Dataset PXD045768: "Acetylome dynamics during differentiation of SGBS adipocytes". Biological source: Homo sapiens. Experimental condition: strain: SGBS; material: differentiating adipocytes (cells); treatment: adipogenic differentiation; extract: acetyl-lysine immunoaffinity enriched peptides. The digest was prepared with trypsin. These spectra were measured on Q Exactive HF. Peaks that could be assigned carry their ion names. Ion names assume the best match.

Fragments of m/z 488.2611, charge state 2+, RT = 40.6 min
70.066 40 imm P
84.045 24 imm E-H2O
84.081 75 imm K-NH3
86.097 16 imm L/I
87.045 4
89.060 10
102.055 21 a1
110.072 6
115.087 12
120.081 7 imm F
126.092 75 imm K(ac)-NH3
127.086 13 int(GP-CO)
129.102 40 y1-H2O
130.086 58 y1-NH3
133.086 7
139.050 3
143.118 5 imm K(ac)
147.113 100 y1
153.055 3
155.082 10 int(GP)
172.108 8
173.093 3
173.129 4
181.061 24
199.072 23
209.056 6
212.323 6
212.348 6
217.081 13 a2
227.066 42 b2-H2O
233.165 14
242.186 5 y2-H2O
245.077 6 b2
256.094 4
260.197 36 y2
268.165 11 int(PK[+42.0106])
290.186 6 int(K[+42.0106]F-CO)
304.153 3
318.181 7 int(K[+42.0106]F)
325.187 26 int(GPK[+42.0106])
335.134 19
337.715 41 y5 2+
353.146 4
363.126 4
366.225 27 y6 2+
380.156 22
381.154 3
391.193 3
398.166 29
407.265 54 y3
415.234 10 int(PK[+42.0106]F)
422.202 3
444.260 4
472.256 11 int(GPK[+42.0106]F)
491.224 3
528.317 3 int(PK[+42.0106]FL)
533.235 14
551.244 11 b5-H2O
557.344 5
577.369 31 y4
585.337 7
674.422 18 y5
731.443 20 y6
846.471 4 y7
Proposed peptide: EDGPK[+42.0106]FLK
How sure: 0.99
Elemental formula: C45H70N10O14; Share of listed intensity explained: 76%; Backbone bonds with an ion: 7 of 7; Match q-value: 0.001; Cleavage: one end was not made by the enzyme; Stretches of unproven order: none